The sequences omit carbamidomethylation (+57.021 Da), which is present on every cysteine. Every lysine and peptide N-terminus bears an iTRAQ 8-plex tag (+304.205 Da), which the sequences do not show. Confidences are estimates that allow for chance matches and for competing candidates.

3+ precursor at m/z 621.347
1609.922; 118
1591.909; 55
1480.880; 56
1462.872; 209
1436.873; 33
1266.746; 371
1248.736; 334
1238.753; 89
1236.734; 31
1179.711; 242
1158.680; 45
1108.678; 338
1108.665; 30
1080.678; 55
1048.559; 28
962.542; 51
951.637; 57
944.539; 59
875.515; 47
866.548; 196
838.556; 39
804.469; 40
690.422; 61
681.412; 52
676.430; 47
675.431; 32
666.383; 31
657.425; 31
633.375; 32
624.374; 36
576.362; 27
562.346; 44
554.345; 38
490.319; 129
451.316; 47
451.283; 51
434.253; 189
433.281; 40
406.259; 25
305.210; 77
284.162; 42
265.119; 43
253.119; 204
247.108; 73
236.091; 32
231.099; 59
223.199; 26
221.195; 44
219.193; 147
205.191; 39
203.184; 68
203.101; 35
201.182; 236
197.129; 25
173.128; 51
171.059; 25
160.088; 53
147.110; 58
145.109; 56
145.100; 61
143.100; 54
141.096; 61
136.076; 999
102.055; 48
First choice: EKLEASITEYA (almost certain, 99%)
PTMs: only the fixed ones | Theoretical neutral mass: 1861.0294 Da | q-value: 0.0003 | Protein: Thioredoxin (Txn, P10639) | Precursor neutral mass: 1861.019 Da
Marked peaks:
- 102.055: imm(E)
- 136.076: imm(Y)
- 203.101: TE-28 internal
- 231.099: TE internal
- 253.119: y2
- 305.210: tag ion
- 406.259: a1
- 434.253: b1
- 490.319: b3^2
- 657.425: KLE-18 internal
- 675.431: KLE internal
- 681.412: b7-18^2
- 690.422: b7^2
- 838.556: a2
- 866.548: b2
- 951.637: a3
- 1080.678: a4
- 1108.678: b4
- 1179.711: b5
- 1238.753: a6
- 1248.736: b6-18
- 1266.746: b6
- 1462.872: b8-18
- 1480.880: b8
- 1591.909: b9-18
- 1609.922: b9

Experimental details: The sample material stems from Mus musculus. The sample: material: cultured fibroblast cells; time: 24 h treatment; medium: DMEM with 10% fetal bovine serum; mixed in run: normal NIH-3T3 and Ras-transformed NIH-3T3 cells treated with vehicle (DMSO), geldanamycin, PU-H71 or pochoxime A. Peptides were generated by digestion with trypsin. MS/MS acquired on TripleTOF 5600.